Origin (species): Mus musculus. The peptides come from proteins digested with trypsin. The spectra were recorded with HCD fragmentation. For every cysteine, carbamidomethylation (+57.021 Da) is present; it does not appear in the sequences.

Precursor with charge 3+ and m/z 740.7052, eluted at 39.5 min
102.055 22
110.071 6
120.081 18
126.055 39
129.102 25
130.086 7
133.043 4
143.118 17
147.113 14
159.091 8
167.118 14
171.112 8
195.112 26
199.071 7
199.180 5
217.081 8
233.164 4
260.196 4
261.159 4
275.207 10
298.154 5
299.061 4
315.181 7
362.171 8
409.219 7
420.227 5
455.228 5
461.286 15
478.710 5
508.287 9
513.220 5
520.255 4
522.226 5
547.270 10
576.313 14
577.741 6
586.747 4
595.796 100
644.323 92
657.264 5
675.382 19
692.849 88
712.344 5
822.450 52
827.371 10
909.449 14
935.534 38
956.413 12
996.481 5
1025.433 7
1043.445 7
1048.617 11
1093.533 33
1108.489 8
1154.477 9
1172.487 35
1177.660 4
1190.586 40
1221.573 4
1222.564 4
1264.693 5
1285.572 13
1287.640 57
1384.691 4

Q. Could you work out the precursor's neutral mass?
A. 2219.094 Da, calculated as (m/z − 1.00728) × 3.

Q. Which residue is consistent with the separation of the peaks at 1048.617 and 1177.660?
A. Observed difference: 129.043. Matching residue: glutamate (E). Residue mass: 129.043.

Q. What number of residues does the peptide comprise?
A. Residue count: 19.

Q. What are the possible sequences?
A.
- AVTHVGM[+15.9949]DESEIIFVDWKK 99%

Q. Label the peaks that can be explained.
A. y1 +K = 147.11; y2 +K = 275.21; y3 +W = 461.29; y4 +D = 576.31; y5 +V = 675.38; y6 +F = 822.45; y7 +I = 935.53; y8 +I = 1048.62; y9 +E = 1177.66; y10 +S = 1264.69; b2 +AV = 171.11; b4 +TH = 409.22; b5 +V = 508.29; b7 +GM[+15.9949] = 712.34; b8 +D = 827.37; b9 +E = 956.41; b9²⁺ = 478.71; b10 +S = 1043.45; b10²⁺ = 522.23; b11 +E = 1172.49; b11²⁺ = 586.75; b12 +I = 1285.57; y1-H2O = 129.10; y1-NH3 = 130.09; b10-H2O = 1025.43; b10-H2O²⁺ = 513.22; b11-CH4SO = 1108.49; b11-H2O = 1154.48; b11-H2O²⁺ = 577.74; b12-CH4SO = 1221.57; a2 = 143.12; int. FVD = 362.17; immonium E = 102.06; immonium H = 110.07; immonium F = 120.08; immonium W = 159.09